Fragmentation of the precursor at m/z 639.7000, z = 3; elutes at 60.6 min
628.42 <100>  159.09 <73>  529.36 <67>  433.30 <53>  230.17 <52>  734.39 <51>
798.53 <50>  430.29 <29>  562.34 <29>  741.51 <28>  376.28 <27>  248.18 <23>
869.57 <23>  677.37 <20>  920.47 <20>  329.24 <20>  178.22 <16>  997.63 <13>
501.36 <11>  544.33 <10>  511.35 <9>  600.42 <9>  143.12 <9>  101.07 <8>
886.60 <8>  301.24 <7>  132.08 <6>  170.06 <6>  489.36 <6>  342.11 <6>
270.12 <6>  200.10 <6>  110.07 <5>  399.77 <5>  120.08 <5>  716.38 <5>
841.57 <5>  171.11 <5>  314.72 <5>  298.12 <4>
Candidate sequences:
- (+229.16)-VTVVLGAQWGDEGK(+229.16) (confidence 99%)
PTMs: a TMT 6/10/11-plex tag on the N-terminus and a TMT 6/10/11-plex tag on K14; Formula: C81[13C]8H143N19[15N]2O25; Monoisotopic mass: 1916.0773 Da; Mass error: +0.4 ppm; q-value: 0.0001; Measured neutral mass: 1916.078 Da
Peaks accounted for: {"imm Q": 101.07, "int. LG-CO": 143.12, "imm W": 159.09, "int. LG": 171.11, "int. AQ": 200.10, "tag ion": 230.17, "a1": 301.24, "b1": 329.24, "y1": 376.28, "b2": 430.29, "y2": 433.30, "a3": 501.36, "b3-H2O": 511.35, "b3": 529.36, "y3-H2O": 544.33, "y3": 562.34, "a4": 600.42, "b4": 628.42, "y4": 677.37, "y5-H2O": 716.38, "y5": 734.39, "b5": 741.51, "b6": 798.53, "a7": 841.57, "b7": 869.57, "y6": 920.47, "b8": 997.63}

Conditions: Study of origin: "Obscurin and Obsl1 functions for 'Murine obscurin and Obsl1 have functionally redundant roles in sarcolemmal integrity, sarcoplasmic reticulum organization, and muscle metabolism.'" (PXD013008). This sample is of Mus musculus origin. The sample: run type: fraction series; material: soleus muscle. The digesting enzyme was trypsin. Instrument: LTQ Orbitrap Elite (fragmentation by HCD).